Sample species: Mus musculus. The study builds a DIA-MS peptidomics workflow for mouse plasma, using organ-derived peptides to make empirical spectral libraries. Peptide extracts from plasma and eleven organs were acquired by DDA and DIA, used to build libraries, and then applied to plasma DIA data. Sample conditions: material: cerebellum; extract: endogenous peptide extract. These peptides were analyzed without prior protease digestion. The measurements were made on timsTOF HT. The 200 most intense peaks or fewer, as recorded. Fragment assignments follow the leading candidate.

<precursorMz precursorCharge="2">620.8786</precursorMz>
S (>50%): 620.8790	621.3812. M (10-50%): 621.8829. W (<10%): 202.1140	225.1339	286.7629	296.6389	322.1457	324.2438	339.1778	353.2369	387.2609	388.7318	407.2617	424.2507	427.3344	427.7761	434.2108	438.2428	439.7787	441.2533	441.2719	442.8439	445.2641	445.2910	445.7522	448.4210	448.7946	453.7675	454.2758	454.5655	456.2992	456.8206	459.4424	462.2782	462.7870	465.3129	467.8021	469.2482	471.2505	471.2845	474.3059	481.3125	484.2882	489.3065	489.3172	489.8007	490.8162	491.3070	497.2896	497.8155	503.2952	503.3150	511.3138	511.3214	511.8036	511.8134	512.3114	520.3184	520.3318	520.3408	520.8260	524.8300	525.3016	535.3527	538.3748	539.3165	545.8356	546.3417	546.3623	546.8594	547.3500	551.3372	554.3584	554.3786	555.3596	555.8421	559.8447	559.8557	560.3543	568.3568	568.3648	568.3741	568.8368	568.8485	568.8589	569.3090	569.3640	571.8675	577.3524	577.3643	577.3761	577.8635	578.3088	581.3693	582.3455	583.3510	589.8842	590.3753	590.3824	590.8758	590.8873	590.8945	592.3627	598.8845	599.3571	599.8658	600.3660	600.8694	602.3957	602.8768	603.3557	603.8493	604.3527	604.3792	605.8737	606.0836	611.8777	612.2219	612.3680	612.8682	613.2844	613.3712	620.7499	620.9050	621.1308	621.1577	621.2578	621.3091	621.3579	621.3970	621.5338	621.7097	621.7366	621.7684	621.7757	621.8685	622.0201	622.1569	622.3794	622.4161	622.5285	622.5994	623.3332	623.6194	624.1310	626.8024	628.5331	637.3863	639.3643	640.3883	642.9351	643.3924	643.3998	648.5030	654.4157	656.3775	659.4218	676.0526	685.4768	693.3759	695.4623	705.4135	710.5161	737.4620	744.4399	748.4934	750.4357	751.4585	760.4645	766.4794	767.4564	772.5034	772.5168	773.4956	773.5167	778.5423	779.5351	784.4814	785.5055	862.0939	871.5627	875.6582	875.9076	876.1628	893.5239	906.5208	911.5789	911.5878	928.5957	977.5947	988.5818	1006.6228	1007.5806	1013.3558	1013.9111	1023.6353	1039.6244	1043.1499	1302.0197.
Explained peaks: {"474.3059": "y(4)", "602.3957": "y(5)", "659.4218": "y(6)", "772.5034": "y(7)", "928.5957": "y(8)", "469.2482": "b(4)", "582.3455": "b(5)", "639.3643": "b(6)", "767.4564": "b(7)", "462.2782": "b(8)^2", "511.8134": "b(9)^2", "568.3568": "b(10)^2", "456.2992": "y(4)-H2O", "911.5789": "y(8)-NH3", "1039.6244": "y(9)-NH3", "520.3184": "y(9)-NH3^2", "555.8421": "y(10)-NH3^2", "750.4357": "b(7)-NH3", "906.5208": "b(8)-NH3", "453.7675": "b(8)-NH3^2", "503.2952": "b(9)-NH3^2", "559.8447": "b(10)-NH3^2", "611.8777": "precursor-H2O^2", "612.3680": "precursor-NH3^2", "620.8790": "precursor^2", "512.3114": "b(9)^2 13C", "612.8682": "precursor-NH3^2 13C", "613.3712": "precursor-NH3^2 13C2"}
Call: [Acetyl]-AAQRLGKRVLS 0.99
Chemical formula: C53H97N19O15
Monoisotopic mass: 1239.7412 Da
Error: +1.2 ppm
Intensity explained: 44%
Bonds covered: 8 of 10
Source protein: Protein phosphatase 1 regulatory subunit 14A (Ppp1r14a, Q91VC7)
Species: Mus musculus
Observed mass: 1239.743 Da
Residues the ladder does not order: A1-Q3